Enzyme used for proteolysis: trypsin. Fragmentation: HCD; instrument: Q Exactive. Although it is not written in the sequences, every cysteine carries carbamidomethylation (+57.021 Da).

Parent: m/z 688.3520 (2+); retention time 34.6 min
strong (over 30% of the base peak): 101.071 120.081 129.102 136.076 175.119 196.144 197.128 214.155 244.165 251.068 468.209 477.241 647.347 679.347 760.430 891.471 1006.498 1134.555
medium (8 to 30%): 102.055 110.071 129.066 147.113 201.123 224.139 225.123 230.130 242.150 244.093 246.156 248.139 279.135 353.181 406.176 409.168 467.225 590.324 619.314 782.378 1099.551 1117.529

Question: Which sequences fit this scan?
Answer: QIQDMLGIGSSAR
Estimated probability: 99%
Also possible: -

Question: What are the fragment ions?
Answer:
* 101.071 = a1
* 175.119 = y1
* 214.155 = a2
* 224.139 = b2-H2O
* 225.123 = b2-NH3
* 242.150 = b2
* 244.093 = int(QD)
* 246.156 = y2
* 353.181 = b3-NH3
* 467.225 = b4-H2O
* 468.209 = b4-NH3
* 477.241 = y5
* 590.324 = y6
* 647.347 = y7
* 679.347 = p-H2O²⁺
* 760.430 = y8
* 891.471 = y9
* 1006.498 = y10
* 1117.529 = y11-NH3
* 1134.555 = y11

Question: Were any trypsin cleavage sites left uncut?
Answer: No missed sites.

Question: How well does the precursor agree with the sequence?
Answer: The theoretical m/z is 688.3536, which gives an error of -2.3 ppm.